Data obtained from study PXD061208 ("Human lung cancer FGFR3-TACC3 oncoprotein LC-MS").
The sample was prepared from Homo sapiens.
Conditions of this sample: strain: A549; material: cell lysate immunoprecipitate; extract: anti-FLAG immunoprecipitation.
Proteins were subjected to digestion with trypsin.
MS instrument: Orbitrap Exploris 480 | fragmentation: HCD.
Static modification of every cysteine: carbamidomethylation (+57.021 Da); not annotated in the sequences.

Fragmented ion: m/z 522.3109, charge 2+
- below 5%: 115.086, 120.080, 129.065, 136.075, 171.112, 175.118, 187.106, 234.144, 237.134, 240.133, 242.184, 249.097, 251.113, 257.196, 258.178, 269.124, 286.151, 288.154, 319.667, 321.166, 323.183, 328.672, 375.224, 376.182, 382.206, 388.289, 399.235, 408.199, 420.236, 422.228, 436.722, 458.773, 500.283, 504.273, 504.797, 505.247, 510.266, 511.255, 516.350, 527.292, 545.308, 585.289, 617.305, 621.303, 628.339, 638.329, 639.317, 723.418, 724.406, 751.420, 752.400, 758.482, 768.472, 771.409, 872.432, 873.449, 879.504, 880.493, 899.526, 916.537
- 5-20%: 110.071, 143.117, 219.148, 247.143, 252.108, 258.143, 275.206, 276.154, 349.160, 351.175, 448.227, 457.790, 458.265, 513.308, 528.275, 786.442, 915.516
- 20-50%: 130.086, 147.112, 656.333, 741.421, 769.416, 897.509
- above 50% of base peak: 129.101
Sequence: ERLEQIKK
Confidence: almost certain, 99%
Mods: none; Calculated mass: 1042.6135 Da; Precursor mass error: -6.0 ppm; Share of listed intensity explained: 59%; Source protein: Eukaryotic translation initiation factor 3 subunit A (EIF3A, Q14152); Position in protein: 638-645; Species: Homo sapiens; Neutral mass: 1042.607 Da; Stretches of unproven order: none
Explained peaks: 129.101: y1-H2O+; 741.421: a6+; 656.333: b5+; 147.112: y1+; 769.416: b6+; 897.509: b7+; 130.086: y1-NH3+; 528.275: b4+; 275.206: y2+; 513.308: precursor-H2O++; 457.790: y7++; 257.196: y2-H2O+; 628.339: a5+; 286.151: b2+; 269.124: b2-NH3+; 328.672: b5++; 510.266: b4-H2O+; 527.292: internal RLEQ; 382.206: b3-NH3+; 258.178: y2-NH3+; 879.504: b7-H2O+; 399.235: b3+; 388.289: y3+; 516.350: y4+; 500.283: a4+; 319.667: b5-H2O++